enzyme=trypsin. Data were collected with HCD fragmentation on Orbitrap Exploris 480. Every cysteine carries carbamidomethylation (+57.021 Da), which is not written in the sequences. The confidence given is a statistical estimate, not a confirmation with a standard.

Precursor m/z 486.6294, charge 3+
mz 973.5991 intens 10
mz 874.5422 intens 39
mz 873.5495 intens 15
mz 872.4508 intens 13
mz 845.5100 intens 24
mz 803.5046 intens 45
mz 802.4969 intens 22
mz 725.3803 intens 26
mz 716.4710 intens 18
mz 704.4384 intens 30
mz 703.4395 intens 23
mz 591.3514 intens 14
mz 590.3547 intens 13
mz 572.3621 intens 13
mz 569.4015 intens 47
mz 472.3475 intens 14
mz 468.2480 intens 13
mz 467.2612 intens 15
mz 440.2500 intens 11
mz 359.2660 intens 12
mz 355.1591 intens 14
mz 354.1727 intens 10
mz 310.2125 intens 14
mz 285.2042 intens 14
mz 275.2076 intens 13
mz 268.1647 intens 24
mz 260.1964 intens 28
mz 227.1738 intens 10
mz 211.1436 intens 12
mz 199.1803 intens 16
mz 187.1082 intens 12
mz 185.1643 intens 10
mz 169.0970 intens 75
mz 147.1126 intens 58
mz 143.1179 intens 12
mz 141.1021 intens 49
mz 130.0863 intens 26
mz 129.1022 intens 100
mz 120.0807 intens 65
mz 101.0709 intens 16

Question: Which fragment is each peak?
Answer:
a1	101.0709
imm. F	120.0807
y1-H2O	129.1022
y1-NH3	130.0863
y1	147.1126
internal-SV-H2O	169.0970
internal-SV	187.1082
internal-PL	211.1436
y2	260.1964
y5(2+)	285.2042
internal-PLV	310.2125
b4-H2O	354.1727
b4-NH3	355.1591
y3	359.2660
b5-H2O	467.2612
b5-NH3	468.2480
y4	472.3475
y5	569.4015
y10(2+)	572.3621
y6	716.4710
b7-NH3	725.3803
y7	845.5100
b8-NH3	872.4508
y8	973.5991

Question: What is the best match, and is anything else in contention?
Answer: QSVGIKEFPLVIK [99%]

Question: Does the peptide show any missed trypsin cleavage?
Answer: The peptide has 1, after K6.